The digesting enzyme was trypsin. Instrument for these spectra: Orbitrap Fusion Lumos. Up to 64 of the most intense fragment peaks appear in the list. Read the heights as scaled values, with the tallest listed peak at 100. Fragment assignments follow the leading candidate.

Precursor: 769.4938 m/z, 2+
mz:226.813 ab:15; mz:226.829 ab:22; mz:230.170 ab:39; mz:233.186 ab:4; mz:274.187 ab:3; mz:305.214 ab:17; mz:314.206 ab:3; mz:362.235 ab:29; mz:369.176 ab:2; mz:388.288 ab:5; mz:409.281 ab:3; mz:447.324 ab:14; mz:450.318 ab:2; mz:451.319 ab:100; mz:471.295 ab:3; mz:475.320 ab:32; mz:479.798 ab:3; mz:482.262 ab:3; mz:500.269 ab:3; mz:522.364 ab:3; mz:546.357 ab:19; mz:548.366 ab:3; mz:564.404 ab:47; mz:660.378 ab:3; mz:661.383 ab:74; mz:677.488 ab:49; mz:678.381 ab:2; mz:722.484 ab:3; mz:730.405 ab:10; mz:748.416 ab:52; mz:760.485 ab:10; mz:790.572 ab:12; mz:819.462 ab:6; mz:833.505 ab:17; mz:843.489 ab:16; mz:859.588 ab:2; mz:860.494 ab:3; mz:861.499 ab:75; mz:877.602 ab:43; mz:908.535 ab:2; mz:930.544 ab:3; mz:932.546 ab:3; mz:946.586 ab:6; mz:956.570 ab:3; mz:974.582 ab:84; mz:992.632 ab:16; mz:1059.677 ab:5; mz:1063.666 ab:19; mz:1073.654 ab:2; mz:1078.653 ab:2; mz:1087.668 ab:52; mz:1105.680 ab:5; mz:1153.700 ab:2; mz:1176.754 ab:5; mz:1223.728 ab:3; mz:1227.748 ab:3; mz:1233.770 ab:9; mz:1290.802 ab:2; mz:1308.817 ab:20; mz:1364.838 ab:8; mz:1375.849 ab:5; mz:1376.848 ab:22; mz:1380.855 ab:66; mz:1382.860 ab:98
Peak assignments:
- 451.319: y_1 +K(tmtpro)
- 564.404: y_2 +I
- 677.488: y_3 +L
- 790.572: y_4 +I
- 877.602: y_5 +S
- 992.632: y_6 +N(deam)
- 1063.666: y_7 +A
- 1176.754: y_8 +I
- 362.235: b_1 +(tmtpro)-G
- 475.320: b_2 +I
- 546.357: b_3 +A
- 661.383: b_4 +N(deam)
- 748.416: b_5 +S
- 861.499: b_6 +I
- 974.582: b_7 +L
- 1087.668: b_8 +I
- 859.588: y_5-H2O
- 730.405: b_5-H2O
- 843.489: b_6-H2O
- 956.570: b_7-H2O
- 447.324: a_2
- 833.505: a_6
- 946.586: a_7
- 1059.677: a_8
- 760.485: parent-H2O++
- 314.206: int. SIL
- 305.214: cleaved tag
Candidate sequences:
1) (tmtpro)-GIAN(deam)SILIK(tmtpro): near certain, 99%
Mods: a TMTpro tag on the N-terminus, deamidation on N4 and a TMTpro tag on K9
Chemical formula: C58[13C]14H126N12[15N]4O19
Precursor mass error: -0.4 ppm
Matched intensity: 68%
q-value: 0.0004